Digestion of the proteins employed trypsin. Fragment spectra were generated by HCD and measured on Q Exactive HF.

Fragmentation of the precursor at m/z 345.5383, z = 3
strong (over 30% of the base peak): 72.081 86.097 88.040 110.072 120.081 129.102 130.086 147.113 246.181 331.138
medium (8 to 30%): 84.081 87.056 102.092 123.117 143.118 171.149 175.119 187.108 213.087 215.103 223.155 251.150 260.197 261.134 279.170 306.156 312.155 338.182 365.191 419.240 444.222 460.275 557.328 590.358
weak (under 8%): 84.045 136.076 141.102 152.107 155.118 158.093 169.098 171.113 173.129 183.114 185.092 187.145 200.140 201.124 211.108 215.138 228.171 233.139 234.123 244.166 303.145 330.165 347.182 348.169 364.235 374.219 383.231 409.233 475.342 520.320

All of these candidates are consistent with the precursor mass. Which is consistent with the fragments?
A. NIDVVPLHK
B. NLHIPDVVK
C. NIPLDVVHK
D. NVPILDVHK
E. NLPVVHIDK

Candidate B: NLHIPDVVK. Compare the matched b and y ions: 1 for A, 7 for B, 1 for C, 1 for D and 1 for E.

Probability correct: 99%
Fragment matches: 72.08 is V immonium, 147.11 is y1, 86.10 is L/I immonium, 129.10 is y1-18, 130.09 is y1-17, 246.18 is y2, 110.07 is H immonium, 88.04 is D immonium, 84.08 is K-17 immonium, 251.15 is internal LH, 312.16 is internal PDV, 365.19 is b3, 87.06 is a1, 213.09 is internal PD, 187.11 is internal DV-28, 223.16 is internal LH-28, 215.10 is internal DV, 557.33 is y5, 460.28 is y4, 279.17 is y5^2+, 185.09 is internal PD-28, 347.18 is b3-18, 173.13 is y3^2+, 211.11 is b2-17, 200.14 is a2, 228.17 is y2-18, 348.17 is b3-17, 364.24 is internal LHI